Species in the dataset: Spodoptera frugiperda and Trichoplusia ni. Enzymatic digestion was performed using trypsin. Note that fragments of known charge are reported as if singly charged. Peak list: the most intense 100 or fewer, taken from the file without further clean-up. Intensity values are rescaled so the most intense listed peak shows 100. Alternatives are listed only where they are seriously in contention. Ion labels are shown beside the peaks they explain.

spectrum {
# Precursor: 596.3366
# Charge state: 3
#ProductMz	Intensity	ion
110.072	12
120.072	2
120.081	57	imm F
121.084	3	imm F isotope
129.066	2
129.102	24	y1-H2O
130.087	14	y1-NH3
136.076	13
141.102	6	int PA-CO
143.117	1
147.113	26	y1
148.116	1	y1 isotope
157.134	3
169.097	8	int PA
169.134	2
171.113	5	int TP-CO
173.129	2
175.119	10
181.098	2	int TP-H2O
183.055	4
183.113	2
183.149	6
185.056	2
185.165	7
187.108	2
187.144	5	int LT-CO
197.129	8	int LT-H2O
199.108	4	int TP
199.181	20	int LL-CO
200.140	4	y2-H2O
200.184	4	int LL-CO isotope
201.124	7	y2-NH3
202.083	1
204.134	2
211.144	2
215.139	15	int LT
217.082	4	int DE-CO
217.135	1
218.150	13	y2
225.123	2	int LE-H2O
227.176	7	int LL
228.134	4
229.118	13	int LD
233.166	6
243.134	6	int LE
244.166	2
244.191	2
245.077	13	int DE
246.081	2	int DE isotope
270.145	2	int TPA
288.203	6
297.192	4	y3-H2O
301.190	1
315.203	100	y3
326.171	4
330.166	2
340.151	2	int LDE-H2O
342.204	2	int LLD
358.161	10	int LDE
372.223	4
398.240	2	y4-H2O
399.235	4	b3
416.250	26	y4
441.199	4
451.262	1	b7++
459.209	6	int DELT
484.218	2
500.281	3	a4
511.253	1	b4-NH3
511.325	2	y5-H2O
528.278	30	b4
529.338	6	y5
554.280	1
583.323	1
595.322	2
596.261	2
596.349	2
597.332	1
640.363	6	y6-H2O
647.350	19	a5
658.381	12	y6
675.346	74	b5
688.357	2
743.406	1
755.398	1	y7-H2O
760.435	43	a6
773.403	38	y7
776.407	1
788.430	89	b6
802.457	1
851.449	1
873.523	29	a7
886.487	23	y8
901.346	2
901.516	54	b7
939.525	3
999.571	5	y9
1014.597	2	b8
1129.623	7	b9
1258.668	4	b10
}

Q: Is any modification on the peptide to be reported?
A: No, nothing to report.

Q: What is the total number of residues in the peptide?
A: Residue count: 15.

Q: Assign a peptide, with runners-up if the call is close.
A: RLEEFLLLDELTPAK (almost certain)

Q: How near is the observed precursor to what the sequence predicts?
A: theoretical_mz=596.3365; error=+0.2 ppm.

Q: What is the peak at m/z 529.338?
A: Assignment for m/z 529.338: y5, i.e. the last 5 residues (LTPAK), charge 1+.

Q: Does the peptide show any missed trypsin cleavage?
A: 1 in total, after R1.